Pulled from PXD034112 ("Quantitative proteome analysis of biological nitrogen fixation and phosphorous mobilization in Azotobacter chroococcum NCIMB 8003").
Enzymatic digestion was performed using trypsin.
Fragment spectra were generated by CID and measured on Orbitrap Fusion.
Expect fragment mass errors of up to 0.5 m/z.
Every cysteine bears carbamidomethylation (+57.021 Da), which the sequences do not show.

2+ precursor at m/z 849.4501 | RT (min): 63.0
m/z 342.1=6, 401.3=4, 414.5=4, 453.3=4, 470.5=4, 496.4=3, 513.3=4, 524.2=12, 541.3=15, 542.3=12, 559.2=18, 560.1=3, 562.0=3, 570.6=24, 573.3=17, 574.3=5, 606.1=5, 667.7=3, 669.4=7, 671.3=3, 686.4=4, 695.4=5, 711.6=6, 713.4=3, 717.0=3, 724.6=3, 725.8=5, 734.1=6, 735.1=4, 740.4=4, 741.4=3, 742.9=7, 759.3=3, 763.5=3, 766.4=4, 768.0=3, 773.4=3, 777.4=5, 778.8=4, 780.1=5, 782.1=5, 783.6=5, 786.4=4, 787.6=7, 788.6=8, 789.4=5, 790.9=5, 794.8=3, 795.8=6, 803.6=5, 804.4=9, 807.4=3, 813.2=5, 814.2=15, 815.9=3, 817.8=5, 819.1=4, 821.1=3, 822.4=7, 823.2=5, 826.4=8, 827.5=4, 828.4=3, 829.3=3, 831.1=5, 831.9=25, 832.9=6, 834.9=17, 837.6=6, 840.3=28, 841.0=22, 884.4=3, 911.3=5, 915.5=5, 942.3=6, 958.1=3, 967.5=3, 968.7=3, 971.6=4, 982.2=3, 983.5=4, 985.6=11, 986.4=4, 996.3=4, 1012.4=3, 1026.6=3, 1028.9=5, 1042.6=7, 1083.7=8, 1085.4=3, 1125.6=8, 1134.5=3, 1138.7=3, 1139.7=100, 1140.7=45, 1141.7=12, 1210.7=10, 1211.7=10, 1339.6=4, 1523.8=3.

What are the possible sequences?
QETEAPGPTTIGDLIR (prob. 99%)

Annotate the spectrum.
* 342.1 = b3-NH3
* 401.3 = y3
* 541.3 = b5-H2O
* 559.2 = b5
* 560.1 = b5 iso1
* 570.6 = y11²⁺
* 573.3 = y5
* 574.3 = y5 iso1
* 669.4 = y6-NH3
* 686.4 = y6
* 713.4 = b7
* 787.6 = y7
* 840.3 = p-H2O²⁺
* 967.5 = y9-H2O
* 985.6 = y9
* 1042.6 = y10
* 1125.6 = b11
* 1139.7 = y11
* 1140.7 = y11 iso1
* 1210.7 = y12
* 1523.8 = b15